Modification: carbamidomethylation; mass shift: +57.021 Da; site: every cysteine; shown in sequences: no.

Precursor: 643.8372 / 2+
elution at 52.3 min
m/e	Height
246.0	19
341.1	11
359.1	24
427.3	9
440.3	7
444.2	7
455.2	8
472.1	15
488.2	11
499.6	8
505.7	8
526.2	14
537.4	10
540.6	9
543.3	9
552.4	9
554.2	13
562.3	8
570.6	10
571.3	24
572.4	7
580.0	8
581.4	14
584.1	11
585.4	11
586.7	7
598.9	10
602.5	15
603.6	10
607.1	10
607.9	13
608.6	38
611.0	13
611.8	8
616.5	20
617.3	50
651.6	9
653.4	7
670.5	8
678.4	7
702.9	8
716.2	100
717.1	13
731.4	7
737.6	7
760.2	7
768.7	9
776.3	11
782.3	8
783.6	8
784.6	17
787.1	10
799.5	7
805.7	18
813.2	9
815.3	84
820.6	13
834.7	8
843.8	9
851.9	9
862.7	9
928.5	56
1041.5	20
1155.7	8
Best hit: MNILVVEDEPK [very high, 99%]
Modified residues: none
Molecular formula: C56H95N13O19S
Theoretical neutral mass: 1285.6588 Da
Precursor mass error: +0.8 ppm
Share of listed intensity explained: 51%
Bonds covered: 7 of 10
Identified fragments: 488.2 y4 | 617.3 y5 | 716.2 y6 | 815.3 y7 | 928.5 y8 | 1041.5 y9 | 1155.7 y10 | 246.0 b2 | 359.1 b3 | 571.3 b5 | 670.5 b6 | 799.5 b7 | 341.1 b3-H2O | 455.2 b4-NH3 | 554.2 b5-NH3 | 653.4 b6-NH3 | 782.3 b7-NH3 | 444.2 a4 | 543.3 a5 | 572.4 b5 iso1 | 717.1 y6 iso1

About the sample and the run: For digestion, trypsin was used. The technique used to fragment the peptides was CID. Low-resolution MS/MS; allow 0.5 m/z on fragment masses.